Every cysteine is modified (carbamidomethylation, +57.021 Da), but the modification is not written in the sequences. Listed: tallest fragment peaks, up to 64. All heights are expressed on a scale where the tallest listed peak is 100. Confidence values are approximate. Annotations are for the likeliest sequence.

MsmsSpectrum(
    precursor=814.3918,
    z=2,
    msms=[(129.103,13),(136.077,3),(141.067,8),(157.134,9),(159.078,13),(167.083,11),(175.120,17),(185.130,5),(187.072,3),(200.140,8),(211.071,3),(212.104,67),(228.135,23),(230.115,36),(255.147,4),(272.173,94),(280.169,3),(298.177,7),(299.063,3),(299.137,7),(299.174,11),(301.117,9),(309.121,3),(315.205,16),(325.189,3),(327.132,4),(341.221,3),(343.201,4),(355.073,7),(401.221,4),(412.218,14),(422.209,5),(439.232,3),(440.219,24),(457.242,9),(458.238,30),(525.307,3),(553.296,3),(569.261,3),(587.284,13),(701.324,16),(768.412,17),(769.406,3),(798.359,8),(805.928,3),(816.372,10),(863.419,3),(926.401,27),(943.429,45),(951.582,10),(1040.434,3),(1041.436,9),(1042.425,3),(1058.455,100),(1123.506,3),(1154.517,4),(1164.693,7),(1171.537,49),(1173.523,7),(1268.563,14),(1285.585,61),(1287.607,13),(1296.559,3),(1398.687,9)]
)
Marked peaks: 175.120: y1, 272.173: y2, 401.221: y3, 458.238: y4, 587.284: y5, 701.324: y6, 943.429: y8, 1058.455: y9, 1171.537: y10, 1285.585: y11, 1398.687: y12, 159.078: b2, 230.115: b3, 343.201: b4, 457.242: b5, 255.147: y2-NH3, 926.401: y8-NH3, 1040.434: y9-H2O, 1041.436: y9-NH3, 1154.517: y10-NH3, 1268.563: y11-NH3, 141.067: b2-H2O, 212.104: b3-H2O, 325.189: b4-H2O, 439.232: b5-H2O, 440.219: b5-NH3, 553.296: b6-NH3, 315.205: a4, 157.134: internal-AL-CO, 185.130: internal-AL, 187.072: internal-EG, 200.140: internal-LN-CO, 228.135: internal-LN, 299.174: internal-ALN, 301.117: internal-NEG, 341.221: internal-LNL
Candidate sequences:
* ASALNLDQNNEGEPR	firm, 99%
Precursor error: +5.7 ppm | Explained intensity: 81% | Cleavages seen: 12 of 14 | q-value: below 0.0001 | Residues whose order the peaks leave open: A1-S2, Q8-N9

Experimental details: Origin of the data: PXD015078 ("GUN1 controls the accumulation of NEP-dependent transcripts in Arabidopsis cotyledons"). Taxonomy: Arabidopsis thaliana. Sample details: strain: Col-0; genotype: wild type; material: seedlings (cotyledons); treatment: lincomycin; time: 6 days after sowing; extract: soluble protein fraction. Protease used: trypsin. The spectra were recorded on Q Exactive.